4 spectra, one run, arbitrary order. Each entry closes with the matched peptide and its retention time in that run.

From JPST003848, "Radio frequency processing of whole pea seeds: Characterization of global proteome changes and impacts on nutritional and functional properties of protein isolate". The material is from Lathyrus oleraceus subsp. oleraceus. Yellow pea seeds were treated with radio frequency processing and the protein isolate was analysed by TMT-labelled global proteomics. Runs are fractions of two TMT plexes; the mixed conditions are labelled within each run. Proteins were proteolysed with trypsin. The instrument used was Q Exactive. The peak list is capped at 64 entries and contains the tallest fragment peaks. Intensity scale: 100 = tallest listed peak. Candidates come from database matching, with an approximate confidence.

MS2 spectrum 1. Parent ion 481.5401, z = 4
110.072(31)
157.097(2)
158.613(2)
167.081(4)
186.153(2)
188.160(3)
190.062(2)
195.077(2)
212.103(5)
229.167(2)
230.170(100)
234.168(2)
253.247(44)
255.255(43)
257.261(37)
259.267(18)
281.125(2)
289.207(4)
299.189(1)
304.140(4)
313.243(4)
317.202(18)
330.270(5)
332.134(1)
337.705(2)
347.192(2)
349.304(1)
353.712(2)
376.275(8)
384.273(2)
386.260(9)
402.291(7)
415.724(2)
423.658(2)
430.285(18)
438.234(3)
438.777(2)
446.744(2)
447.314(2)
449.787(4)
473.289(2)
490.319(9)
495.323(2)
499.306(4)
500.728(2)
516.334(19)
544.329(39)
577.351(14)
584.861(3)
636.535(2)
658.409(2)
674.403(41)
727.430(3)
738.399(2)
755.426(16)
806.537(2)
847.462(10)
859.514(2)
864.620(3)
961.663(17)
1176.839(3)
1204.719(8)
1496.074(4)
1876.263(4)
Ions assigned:
376.275: y1 +K(tmt)
490.319: y2 +N
577.351: y3 +S
674.403: y4 +P
337.705: y4^2+
516.334: y5^2+ +K(tmt)
584.861: y6^2+ +H
317.202: b1 +(tmt)-S
430.285: b2 +I
544.329: b3 +N
755.426: b5 +PN
446.744: b6^2+ +H
473.289: y2-17
738.399: b5-17
438.234: b6-17^2+
289.207: a1
402.291: a2
727.430: a5
110.072: imm H
230.170: whole tag
Match: (tmt)-SINPNHK(tmt)PSNK(tmt) - 99%
tR = 26.9 min

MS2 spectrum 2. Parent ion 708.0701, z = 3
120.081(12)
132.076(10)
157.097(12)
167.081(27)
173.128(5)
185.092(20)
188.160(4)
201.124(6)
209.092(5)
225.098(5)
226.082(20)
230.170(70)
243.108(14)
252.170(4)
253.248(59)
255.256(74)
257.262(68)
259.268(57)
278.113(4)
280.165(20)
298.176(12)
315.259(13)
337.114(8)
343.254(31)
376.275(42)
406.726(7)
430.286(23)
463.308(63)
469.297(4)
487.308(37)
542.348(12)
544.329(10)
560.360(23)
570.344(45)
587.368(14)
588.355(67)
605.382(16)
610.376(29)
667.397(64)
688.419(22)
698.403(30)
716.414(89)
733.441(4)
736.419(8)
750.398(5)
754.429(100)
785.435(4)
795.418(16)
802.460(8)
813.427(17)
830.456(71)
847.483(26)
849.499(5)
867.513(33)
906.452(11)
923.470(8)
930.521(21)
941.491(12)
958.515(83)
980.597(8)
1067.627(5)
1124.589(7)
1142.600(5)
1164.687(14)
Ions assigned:
376.275: y1 +K(tmt)
463.308: y2 +S
610.376: y3 +F
667.397: y4 +G
754.429: y5 +S
867.513: y6 +L
980.597: y7 +L
1067.627: y8 +S
1164.687: y9 +P
343.254: b1 +(tmt)-L
430.286: b2 +S
487.308: b3 +G
588.355: b4 +T
716.414: b5 +Q
830.456: b6 +N
958.515: b7 +Q
1142.600: b9 +PS
736.419: y5-18
849.499: y6-18
469.297: b3-18
570.344: b4-18
698.403: b5-18
813.427: b6-17
941.491: b7-17
1124.589: b9-18
315.259: a1
560.360: a4
688.419: a5
802.460: a6
930.521: a7
157.097: PS-28 internal
167.081: PS-18 internal
173.128: SL-28 internal
185.092: PS internal
201.124: SL internal
243.108: QN internal
280.165: PSL-18 internal
298.176: PSL internal
120.081: imm F
230.170: whole tag
Match: (tmt)-LSGTQNQPSLLSGFSK(tmt) - 99%
tR = 64.2 min

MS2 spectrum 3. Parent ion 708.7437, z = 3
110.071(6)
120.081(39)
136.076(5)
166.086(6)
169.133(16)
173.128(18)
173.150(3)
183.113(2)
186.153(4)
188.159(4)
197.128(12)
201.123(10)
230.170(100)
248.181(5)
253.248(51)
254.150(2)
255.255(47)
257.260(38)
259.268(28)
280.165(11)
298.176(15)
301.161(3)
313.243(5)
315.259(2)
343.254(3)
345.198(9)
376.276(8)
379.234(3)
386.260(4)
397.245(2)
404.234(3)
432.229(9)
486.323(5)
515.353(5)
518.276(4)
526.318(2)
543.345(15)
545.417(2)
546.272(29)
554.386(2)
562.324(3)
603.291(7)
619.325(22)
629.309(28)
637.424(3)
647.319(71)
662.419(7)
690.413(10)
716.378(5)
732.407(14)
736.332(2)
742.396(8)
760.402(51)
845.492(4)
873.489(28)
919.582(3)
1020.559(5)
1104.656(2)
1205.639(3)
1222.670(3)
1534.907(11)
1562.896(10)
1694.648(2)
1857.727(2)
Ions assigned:
166.086: y1 +F
562.324: y5
919.582: y6 +K(tmt)
1104.656: y8 +GQ
345.198: b1 +(tmt)-D
432.229: b2 +S
546.272: b3 +N
647.319: b4 +T
760.402: b5 +L
873.489: b6 +L
1020.559: b7 +F
1205.639: b9 +GQ
1562.896: b10 +K(tmt)
629.309: b4-18
742.396: b5-18
404.234: a2
518.276: a3
619.325: a4
732.407: a5
845.492: a6
1534.907: a10
280.165: PVT-18 internal
298.176: PVT internal
397.245: PVTV internal
543.345: GQK(tmt) internal
554.386: K(tmt)PV internal
690.413: FGQK(tmt) internal
120.081: imm F
230.170: whole tag
Match: (tmt)-DSNTLLFGQK(tmt)PVTVF - 99%
tR = 77.8 min

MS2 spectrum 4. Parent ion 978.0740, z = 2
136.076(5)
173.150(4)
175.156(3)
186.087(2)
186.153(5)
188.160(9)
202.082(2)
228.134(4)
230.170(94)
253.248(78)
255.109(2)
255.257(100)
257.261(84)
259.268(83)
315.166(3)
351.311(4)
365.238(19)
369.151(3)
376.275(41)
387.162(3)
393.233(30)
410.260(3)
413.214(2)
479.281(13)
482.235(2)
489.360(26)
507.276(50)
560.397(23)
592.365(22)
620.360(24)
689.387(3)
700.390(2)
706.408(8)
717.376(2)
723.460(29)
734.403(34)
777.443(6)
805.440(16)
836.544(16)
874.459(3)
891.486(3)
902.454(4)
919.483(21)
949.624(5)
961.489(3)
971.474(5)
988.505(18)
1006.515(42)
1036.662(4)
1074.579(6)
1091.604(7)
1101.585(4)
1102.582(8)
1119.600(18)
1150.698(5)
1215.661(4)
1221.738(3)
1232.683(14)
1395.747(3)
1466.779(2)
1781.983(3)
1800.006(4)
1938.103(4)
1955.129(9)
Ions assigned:
376.275: y1 +K(tmt)
489.360: y2 +L
560.397: y3 +A
723.460: y4 +Y
836.544: y5 +I
949.624: y6 +I
1036.662: y7 +S
1150.698: y8 +N
1221.738: y9 +A
393.233: b1 +(tmt)-Y
507.276: b2 +N
620.360: b3 +L
734.403: b4 +N
805.440: b5 +A
919.483: b6 +N
1006.515: b7 +S
1119.600: b8 +I
1232.683: b9 +I
1395.747: b10 +Y
1466.779: b11 +A
717.376: b4-17
902.454: b6-17
988.505: b7-18
1101.585: b8-18
1102.582: b8-17
1215.661: b9-17
365.238: a1
479.281: a2
592.365: a3
706.408: a4
777.443: a5
891.486: a6
1091.604: a8
1955.129: parent
186.087: NA internal
202.082: NS internal
228.134: NL internal
315.166: NSI internal
387.162: NANS internal
413.214: NLNA internal
136.076: imm Y
230.170: whole tag
Match: (tmt)-YNLNANSIIYALK(tmt) - 99%
tR = 75.7 min